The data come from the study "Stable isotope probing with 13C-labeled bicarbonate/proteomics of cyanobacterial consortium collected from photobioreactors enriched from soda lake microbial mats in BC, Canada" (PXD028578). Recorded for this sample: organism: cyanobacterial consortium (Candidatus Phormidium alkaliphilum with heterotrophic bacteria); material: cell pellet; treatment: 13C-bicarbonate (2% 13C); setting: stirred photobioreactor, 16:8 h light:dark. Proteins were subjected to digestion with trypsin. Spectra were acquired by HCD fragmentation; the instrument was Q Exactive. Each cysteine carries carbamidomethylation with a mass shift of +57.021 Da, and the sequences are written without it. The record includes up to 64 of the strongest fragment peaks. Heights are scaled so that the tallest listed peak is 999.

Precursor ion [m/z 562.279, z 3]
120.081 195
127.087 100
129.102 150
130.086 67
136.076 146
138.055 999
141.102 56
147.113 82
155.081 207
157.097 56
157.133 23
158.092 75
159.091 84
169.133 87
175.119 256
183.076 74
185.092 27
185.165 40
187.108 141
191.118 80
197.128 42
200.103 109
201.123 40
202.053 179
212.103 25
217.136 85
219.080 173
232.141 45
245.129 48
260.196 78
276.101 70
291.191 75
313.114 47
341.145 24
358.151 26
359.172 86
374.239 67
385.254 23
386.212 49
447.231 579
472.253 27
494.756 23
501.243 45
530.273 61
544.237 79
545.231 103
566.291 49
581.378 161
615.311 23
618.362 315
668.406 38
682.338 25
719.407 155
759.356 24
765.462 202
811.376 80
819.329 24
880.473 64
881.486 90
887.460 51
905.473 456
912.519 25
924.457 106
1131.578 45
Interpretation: GYHWGM[Oxidation]ATPSPVLPR, probability 0.99
Modifications: oxidation on M6
Elemental formula: C77H113N21O20S
Calculated monoisotopic mass: 1683.8191 Da
Explained intensity: 17%
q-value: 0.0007
Order taken from the database: G1-H3, G5-A7, P11-V12, L13-P14
Identified fragments: 136.076 Imm-Y, 158.092 y1-NH3, 159.091 Imm-W, 175.119 y1, 291.191 y5 2+, 358.151 b3, 385.254 y3, 544.237 b4, 581.378 y5, 668.406 y6, 765.462 y7, 819.329 b7
Further peaks fit a co-eluting peptide: AM[Oxidation]GETPFNLK, charge 2, m/z 562.28; its peaks: 147.113 y1, 219.080 b2, 260.196 y2, 276.101 b3, 374.239 y3, 618.362 y5, 719.407 y6, 905.473 y8